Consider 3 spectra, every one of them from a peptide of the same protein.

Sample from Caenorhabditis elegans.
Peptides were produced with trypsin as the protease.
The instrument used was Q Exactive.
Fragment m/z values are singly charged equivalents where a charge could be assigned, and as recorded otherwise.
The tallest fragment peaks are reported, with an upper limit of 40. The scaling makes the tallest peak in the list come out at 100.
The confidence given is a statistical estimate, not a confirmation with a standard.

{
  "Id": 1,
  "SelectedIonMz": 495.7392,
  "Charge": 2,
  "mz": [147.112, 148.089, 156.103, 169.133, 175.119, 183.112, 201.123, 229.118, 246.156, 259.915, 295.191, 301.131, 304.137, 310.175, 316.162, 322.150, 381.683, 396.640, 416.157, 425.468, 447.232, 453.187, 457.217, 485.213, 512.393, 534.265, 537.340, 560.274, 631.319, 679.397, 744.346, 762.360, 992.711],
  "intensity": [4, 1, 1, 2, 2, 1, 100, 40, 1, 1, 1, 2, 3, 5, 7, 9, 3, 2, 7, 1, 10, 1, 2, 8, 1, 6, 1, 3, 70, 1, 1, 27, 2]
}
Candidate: DIMPSHYK, probability 99%
Peaks accounted for:
201.123 a2
631.319 y5
229.118 b2
762.360 y6
447.232 y3
322.150 int. PSH
485.213 int. PSHY
316.162 y5²⁺
534.265 y4
310.175 y2
147.112 y1
381.683 y6²⁺
304.137 int. PSH-H2O
301.131 int. HY
744.346 y6-H2O

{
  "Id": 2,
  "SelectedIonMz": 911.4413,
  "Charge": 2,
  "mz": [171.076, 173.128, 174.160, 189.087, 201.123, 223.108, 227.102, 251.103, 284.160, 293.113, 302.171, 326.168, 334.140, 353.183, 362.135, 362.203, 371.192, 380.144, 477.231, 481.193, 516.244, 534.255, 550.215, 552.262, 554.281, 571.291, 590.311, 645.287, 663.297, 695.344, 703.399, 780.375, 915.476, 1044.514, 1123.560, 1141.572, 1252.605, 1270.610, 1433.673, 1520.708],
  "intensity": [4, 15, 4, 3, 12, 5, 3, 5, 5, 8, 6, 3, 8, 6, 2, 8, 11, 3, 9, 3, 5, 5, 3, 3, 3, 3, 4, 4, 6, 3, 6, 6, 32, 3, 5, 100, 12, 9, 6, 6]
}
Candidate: SLTSYEPEPDLLDGSAK, probability 99%
Peaks accounted for:
1141.572 y11
915.476 y9
173.128 a2
201.123 b2
1252.605 y12-H2O
371.192 b4-H2O
1270.610 y12
477.231 y5
362.203 y4
293.113 int. YE
1433.673 y13
703.399 y7
1520.708 y14
663.297 b6-H2O
302.171 b3
284.160 b3-H2O
534.255 b5-H2O
251.103 int. SY
223.108 int. SY-CO
1123.560 y11-H2O
590.311 y6
171.076 int. TS-H2O
227.102 int. EP
554.281 int. PDLLD
189.087 int. TS
380.144 int. SYE
481.193 int. TSYE
552.262 b5
326.168 int. PDL
1044.514 y10
571.291 y11²⁺
362.135 int. SYE-H2O

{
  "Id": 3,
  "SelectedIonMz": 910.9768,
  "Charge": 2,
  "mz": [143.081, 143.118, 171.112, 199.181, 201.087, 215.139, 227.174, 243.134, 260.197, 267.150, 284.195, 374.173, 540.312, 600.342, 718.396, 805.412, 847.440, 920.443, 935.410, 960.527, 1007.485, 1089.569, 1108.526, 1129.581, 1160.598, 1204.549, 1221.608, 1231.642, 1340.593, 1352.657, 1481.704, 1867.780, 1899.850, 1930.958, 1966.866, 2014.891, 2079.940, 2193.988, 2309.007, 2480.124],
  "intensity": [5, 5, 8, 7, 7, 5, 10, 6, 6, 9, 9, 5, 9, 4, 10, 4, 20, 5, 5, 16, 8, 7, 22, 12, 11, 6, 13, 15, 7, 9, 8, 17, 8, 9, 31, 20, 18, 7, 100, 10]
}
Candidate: LLIEMLTSDTEWLTR, probability 99%
Peaks accounted for:
1108.526 y9
1221.608 y10
227.174 b2
1352.657 y11
1481.704 y12
1007.485 y8
199.181 a2
920.443 y7
805.412 y6
600.342 b5

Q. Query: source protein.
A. 1-phosphatidylinositol-5-phosphate 4-kinase (ppk-2, Q9BL73).

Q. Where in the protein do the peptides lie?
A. DIMPSHYK (76-83), SLTSYEPEPDLLDGSAK (109-125), LLIEMLTSDTEWLTR (251-265).

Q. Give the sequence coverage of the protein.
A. The sequence coverage is 40 of 401 residues, equal to 10%.